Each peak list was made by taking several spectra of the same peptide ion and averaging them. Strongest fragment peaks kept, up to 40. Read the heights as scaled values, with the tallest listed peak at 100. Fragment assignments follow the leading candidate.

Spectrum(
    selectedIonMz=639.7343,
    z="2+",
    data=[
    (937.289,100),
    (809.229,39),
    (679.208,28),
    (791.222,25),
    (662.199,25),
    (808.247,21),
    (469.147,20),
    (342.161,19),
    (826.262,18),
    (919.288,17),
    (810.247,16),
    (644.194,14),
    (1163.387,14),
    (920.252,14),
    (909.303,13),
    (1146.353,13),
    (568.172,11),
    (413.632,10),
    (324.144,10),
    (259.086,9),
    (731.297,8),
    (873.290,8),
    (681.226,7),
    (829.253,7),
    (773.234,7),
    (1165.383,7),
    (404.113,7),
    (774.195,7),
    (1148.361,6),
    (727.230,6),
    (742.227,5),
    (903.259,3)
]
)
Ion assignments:
| m/z | ion |
|---|---|
| 342.161 | y3 |
| 731.297 | y6 |
| 259.086 | b2 |
| 662.199 | b5 |
| 809.229 | b6 |
| 937.289 | b7 |
| 1163.387 | b9 |
| 324.144 | y3-H2O |
| 644.194 | b5-H2O |
| 791.222 | b6-H2O |
| 873.290 | b7-CH4SO |
| 919.288 | b7-H2O |
| 920.252 | b7-NH3 |
| 1146.353 | b9-NH3 |
| 909.303 | a7 |
| 404.113 | int. C[+57.0215]EN |
Peptide: EEC[+57.0215]ENM[+15.9949]QPEP, 0.99
Molecular formula: C49H75N13O23S2; Calculated mass: 1277.4540 Da; Matched intensity: 65%; Bonds covered: 6 of 9

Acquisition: The sample is from Zea mays. The experiment used CID for fragmentation.